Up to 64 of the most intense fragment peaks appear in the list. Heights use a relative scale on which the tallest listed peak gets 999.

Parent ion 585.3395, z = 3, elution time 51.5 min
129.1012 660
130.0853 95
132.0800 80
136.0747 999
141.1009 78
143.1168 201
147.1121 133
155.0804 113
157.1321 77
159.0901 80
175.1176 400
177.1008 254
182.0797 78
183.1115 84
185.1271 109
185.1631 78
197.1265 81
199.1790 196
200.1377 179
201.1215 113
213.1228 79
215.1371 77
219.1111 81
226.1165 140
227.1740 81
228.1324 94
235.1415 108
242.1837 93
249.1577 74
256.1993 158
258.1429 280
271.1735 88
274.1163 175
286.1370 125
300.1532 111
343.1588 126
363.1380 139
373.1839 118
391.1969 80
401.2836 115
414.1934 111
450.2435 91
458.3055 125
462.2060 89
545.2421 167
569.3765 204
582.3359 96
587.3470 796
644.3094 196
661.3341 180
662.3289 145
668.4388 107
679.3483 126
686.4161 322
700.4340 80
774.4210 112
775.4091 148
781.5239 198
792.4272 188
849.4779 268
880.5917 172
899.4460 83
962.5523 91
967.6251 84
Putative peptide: [Carbamidomethyl]-QHGVTVILYVGEILR, 35%; alternatively QH[Carbamidomethyl]GVTVILYVGEILR, 35%
Measured neutral mass: 1752.997 Da
Assigned peaks for the first candidate: 136.0747 is imm Y; 175.1176 is y1; 258.1429 is internal GVT; 271.1735 is y2-NH3; 286.1370 is internal VGE; 300.1532 is internal GEI; 363.1380 is b3-NH3; 401.2836 is y3; 462.2060 is b4-NH3; 587.3470 is y5; 661.3341 is b6-H2O; 679.3483 is b6; 686.4161 is y6; 774.4210 is b7-H2O; 775.4091 is b7-NH3; 792.4272 is b7; 849.4779 is y7; 962.5523 is y8

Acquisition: Conditions of this sample: genotype: wild type. The digesting enzyme was trypsin. Fragmentation: HCD.